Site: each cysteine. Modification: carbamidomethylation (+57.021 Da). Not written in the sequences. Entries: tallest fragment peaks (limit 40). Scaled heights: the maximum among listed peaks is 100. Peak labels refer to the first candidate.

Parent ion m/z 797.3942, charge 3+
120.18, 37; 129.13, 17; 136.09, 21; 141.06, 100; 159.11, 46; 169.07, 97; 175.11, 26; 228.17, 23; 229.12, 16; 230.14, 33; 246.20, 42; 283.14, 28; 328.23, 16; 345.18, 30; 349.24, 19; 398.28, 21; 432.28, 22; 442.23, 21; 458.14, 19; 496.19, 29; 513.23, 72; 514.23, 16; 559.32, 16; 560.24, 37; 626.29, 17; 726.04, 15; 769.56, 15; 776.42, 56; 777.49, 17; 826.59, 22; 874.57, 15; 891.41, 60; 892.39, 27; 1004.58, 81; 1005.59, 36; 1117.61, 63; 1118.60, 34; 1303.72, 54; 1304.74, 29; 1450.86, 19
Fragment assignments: 120.18: Imm-F, 141.06: a2, 159.11: Imm-W, 169.07: b2, 175.11: y1, 228.17: y2-H2O, 246.20: y2, 283.14: b3, 345.18: y6^2+, 398.28: b4, 432.28: y4, 496.19: b5-NH3, 513.23: b5, 514.23: b5 isotope, 559.32: y10^2+, 560.24: y5, 626.29: b6, 726.04: y12^2+, 769.56: y13^2+, 776.42: y7, 777.49: y7 isotope, 826.59: y14^2+, 891.41: y8, 892.39: y8 isotope, 1004.58: y9, 1005.59: y9 isotope, 1117.61: y10, 1118.60: y10 isotope, 1303.72: y11, 1304.74: y11 isotope, 1450.86: y12
Best candidate: (+26.02)-AANDDLLNSFWLLDSEKGEAR - 85%
Theoretical neutral mass: 2389.1550 Da; Precursor mass error: +2.4 ppm; Explained intensity: 87%; Bond coverage: 18 of 20; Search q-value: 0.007; Precursor neutral mass: 2389.161 Da

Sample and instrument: Sample from Escherichia coli. The sample: material: cell pellet; medium: Mueller-Hinton II broth; time: overnight culture. Protease used: trypsin. Mass spectrometer Orbitrap Fusion Lumos, fragmentation HCD. Low-resolution MS/MS; allow 0.5 m/z on fragment masses.